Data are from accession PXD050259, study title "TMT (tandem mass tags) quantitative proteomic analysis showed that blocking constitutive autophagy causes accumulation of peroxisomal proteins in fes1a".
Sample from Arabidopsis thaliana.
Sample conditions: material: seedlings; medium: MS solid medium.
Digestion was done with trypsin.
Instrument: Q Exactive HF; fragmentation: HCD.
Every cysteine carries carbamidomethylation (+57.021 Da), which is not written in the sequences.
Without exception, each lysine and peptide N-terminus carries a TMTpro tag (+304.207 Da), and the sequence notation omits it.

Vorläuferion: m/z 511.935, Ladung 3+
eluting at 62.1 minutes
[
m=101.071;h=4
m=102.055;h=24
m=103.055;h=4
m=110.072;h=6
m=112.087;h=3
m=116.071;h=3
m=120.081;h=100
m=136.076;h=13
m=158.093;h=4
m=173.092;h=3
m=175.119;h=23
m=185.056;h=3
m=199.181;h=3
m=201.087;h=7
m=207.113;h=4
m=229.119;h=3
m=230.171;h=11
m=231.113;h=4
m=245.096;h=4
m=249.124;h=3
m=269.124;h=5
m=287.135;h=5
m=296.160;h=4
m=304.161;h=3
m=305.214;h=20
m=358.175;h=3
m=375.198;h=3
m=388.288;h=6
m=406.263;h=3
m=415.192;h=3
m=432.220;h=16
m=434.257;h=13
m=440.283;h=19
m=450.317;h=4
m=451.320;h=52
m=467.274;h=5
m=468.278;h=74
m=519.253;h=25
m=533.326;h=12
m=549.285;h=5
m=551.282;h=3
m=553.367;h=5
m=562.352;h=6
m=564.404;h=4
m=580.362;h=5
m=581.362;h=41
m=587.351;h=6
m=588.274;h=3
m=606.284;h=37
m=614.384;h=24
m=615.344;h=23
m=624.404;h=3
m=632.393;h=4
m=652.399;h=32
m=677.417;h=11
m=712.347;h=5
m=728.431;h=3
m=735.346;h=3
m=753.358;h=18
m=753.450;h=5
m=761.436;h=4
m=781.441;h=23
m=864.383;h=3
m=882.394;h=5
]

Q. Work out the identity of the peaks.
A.
y(1) +R	175.119
y(2) +E	304.161
y(3) +A	375.198
y(4) +G	432.220
y(5) +S	519.253
y(6) +S	606.284
y(7) +F	753.358
y(8) +E	882.394
b(1) +Y	468.278
b(2) +L	581.362
b(3) +A	652.399
b(4) +E	781.441
y(1)-17	158.093
y(2)-17	287.135
y(3)-17	358.175
y(4)-17	415.192
y(6)-18	588.274
y(7)-18	735.346
y(8)-18	864.383
a(1)	440.283
a(2)	553.367
a(3)	624.404
a(4)	753.450
int. AE-28	173.092
int. AE	201.087
immonium E	102.055
immonium R-17	112.087
immonium F	120.081
immonium Y	136.076
intact tag	305.214

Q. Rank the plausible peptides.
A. YLAEFSSGAER (near certain)

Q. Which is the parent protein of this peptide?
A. 14-3-3-like protein GF14 epsilon (GRF10, P48347), residues 132 to 142 (other genes whose proteins hold it: 2).

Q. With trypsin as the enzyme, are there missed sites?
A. No missed cleavages.